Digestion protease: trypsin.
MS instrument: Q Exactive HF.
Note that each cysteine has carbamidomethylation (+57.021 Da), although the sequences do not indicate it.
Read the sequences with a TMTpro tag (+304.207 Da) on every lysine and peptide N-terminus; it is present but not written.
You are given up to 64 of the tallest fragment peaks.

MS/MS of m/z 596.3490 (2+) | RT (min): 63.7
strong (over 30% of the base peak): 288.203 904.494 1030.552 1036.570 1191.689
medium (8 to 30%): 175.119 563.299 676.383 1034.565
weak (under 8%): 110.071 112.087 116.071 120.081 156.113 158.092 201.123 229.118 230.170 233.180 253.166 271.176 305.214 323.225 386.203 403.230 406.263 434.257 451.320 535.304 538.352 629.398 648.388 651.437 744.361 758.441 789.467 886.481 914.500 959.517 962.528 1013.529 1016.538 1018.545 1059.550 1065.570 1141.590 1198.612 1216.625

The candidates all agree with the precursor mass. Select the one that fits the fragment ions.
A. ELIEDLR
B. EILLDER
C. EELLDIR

C fits best. Count the b and y ions that match: 7 for A, 3 for B and 10 for C.

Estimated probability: 0.99
Peak labels: y1 (175.12); y2 (288.20); y3 (403.23); y5 (629.40); y6 (758.44); b1 (434.26); b2 (563.30); b3 (676.38); b4 (789.47); b5 (904.49); y1-17 (158.09); y2-17 (271.18); y3-17 (386.20); b5-18 (886.48); a1 (406.26); a2 (535.30); a3 (648.39); precursor (1191.69); internal LD-28 (201.12); internal LD (229.12); immonium R-17 (112.09); intact tag (305.21)